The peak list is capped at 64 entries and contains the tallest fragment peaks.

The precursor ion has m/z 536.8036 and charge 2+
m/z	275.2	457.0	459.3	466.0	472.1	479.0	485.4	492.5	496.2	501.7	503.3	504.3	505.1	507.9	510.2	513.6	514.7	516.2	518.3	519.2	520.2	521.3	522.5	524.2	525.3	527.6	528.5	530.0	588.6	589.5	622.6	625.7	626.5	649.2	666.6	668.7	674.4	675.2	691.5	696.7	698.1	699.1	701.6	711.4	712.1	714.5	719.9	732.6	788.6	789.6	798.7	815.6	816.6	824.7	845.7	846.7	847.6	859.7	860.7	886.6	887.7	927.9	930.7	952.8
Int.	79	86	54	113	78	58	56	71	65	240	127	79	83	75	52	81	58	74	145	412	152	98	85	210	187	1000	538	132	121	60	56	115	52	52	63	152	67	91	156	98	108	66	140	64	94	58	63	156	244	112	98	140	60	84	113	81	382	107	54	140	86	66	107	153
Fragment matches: 527.6 is p-H2O^2; 788.6 is y8; 501.7 is y11^2; 701.6 is y7; 588.6 is y6; 466.0 is y10^2; 789.6 is y8 13C; 859.7 is y9; 930.7 is y10; 798.7 is b9; 275.2 is y3; 589.5 is y6 13C; 485.4 is b6; 860.7 is y9 13C; 459.3 is y5
Potential peptides:
#1 AAAASLEALGAK [0.99]
Mass error: +0.2 ppm; Bonds covered: 8 of 11; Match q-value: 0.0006; Protein match: DNA 3'-5' helicase (SELMODRAFT_440582, D8RCR5); Organism: Selaginella moellendorffii; Measured neutral mass: 1071.593 Da

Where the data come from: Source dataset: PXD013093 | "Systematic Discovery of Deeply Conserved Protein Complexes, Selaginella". organism=Selaginella moellendorffii. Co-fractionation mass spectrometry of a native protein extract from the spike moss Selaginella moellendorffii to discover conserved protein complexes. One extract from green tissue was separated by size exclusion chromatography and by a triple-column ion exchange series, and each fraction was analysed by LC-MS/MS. Experimental condition: run type: fraction series; material: green tissue; extract: native protein extract, size exclusion chromatography; fraction: SEC fraction 23. The enzyme used for digestion was trypsin. The peptides were measured on Orbitrap Fusion Lumos. MS2 resolution: low (0.5 m/z tolerance).